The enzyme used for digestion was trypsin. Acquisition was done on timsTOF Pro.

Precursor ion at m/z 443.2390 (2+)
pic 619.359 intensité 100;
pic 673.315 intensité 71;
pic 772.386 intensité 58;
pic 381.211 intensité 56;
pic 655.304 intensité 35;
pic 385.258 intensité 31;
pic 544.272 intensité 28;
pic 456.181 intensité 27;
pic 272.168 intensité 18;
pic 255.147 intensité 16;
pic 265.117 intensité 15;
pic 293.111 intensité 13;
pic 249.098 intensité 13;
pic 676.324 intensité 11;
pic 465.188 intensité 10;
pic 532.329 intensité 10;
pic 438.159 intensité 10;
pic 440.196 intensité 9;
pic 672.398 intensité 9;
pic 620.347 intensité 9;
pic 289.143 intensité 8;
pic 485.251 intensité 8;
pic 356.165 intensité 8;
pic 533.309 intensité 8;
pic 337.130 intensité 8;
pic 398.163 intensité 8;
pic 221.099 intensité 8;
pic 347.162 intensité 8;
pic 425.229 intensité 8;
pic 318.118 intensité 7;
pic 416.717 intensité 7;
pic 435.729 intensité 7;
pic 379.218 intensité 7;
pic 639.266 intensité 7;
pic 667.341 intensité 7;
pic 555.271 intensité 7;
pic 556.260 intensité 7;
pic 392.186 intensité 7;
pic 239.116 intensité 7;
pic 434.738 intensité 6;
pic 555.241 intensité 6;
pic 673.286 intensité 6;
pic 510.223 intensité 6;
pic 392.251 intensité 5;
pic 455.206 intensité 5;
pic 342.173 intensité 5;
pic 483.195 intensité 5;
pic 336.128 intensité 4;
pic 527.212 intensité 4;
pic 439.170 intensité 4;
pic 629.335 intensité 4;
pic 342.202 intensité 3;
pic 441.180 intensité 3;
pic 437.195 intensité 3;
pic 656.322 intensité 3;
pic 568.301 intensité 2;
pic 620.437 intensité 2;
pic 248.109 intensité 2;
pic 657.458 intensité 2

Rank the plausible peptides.
IVEYYAK (confident)

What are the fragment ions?
y3 at 381.211; y4 at 544.272; y5 at 673.315; y6 at 772.386; b3 at 342.202; y5-H2O at 655.304; internal-EYYA at 527.212; internal-VEYY at 555.241

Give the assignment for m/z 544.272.
Ion y4 is the peak at m/z 544.272: the last 4 residues (YYAK), charge 1+.

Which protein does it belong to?
GTP cyclohydrolase 1 (folE, A5FHM7), residues 141 to 147.